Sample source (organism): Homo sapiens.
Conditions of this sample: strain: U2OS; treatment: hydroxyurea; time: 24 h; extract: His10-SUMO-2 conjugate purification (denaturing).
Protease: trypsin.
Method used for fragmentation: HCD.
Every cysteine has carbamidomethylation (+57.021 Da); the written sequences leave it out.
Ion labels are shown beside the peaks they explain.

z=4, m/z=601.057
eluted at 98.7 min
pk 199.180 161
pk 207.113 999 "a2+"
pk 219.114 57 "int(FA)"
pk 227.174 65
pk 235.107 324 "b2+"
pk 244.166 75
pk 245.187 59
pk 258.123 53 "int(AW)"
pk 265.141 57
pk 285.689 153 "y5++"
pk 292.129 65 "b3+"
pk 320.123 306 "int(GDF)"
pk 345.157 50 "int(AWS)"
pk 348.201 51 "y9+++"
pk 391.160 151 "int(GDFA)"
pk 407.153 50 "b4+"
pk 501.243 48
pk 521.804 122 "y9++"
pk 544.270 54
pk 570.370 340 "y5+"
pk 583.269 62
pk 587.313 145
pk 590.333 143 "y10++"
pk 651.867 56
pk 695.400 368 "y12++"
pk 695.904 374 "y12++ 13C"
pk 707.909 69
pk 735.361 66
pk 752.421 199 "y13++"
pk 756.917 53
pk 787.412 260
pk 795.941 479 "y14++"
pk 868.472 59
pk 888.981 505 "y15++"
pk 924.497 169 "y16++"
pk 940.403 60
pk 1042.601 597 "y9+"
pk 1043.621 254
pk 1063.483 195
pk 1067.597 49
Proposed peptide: AYGDFAWSNPLHPDIFPGLRK
Probability: 99%
Mods: none
Chemical formula: C114H161N29O29
Calculated monoisotopic mass: 2400.2015 Da
Backbone bonds with an ion: 11 of 20
Species: Homo sapiens